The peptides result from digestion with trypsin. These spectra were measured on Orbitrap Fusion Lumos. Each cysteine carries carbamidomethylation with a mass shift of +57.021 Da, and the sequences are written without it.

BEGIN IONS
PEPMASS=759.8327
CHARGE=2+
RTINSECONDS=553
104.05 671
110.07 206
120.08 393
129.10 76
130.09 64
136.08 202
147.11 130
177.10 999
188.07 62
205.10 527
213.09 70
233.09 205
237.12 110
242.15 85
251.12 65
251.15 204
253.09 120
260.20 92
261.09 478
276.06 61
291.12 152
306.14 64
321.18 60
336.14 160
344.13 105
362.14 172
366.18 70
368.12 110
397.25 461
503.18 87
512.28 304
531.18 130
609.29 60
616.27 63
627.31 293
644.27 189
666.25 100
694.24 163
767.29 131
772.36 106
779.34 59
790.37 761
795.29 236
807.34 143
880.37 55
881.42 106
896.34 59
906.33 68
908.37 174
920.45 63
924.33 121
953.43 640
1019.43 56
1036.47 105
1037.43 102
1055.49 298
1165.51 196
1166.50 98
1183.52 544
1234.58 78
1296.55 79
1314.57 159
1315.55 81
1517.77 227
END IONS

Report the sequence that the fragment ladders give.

The precursor, m/z 759.8327 with charge state 2+, has neutral mass 1517.651 Da.

y series, C-terminal residue first, counted from water plus a proton (19.018):
y1 147.11: +128.09 = K
y2 260.20: +113.09 = L/I
y3 397.25: +137.05 = H
y4 512.28: +115.03 = D
y5 627.31: +115.03 = D
y6 790.37: +163.06 = Y
y7 953.43: +163.06 = Y
y9 1183.52: +230.09 = possibly E + T, or M + V (order not shown)
y10 1314.57: +131.05 = M
Last y -> MH+ (whole peptide): 204.09 = possibly F + G (order not shown)

b series, N-terminal end first, starting from the mass of a proton (1.007):
b2 205.10: +204.09 = possibly F + G (order not shown)
b3 336.14: +131.04 = M

Result: (204.09 Da)M(230.09 Da)YYDDHLK, incomplete where a mass is shown. L = Leu or Ile.

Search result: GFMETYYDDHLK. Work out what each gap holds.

204.09 Da is GF, whose residues add up to 204.090.
230.09 Da is ET, whose residues add up to 230.090.
Its calculated mass is 1517.650 Da, and the precursor gives 1517.651.

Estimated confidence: 0.99
Peak labels:
104.05 → Imm-M
110.07 → Imm-H
120.08 → Imm-F
129.10 → y1-H2O
130.09 → y1-NH3
136.08 → Imm-Y
147.11 → y1
177.10 → a2
205.10 → b2
233.09 → ME-CO internal
251.15 → HL internal
253.09 → DH internal
260.20 → y2
261.09 → ME internal
336.14 → b3
344.13 → MET-H2O internal
362.14 → MET internal
366.18 → DHL internal
368.12 → DDH internal
397.25 → y3
512.28 → y4
531.18 → YDDH internal
609.29 → y5-H2O
627.31 → y5
772.36 → y6-H2O
790.37 → y6
953.43 → y7
1036.47 → y8-H2O
1165.51 → y9-H2O
1166.50 → y9-NH3
1183.52 → y9
1296.55 → y10-H2O
1314.57 → y10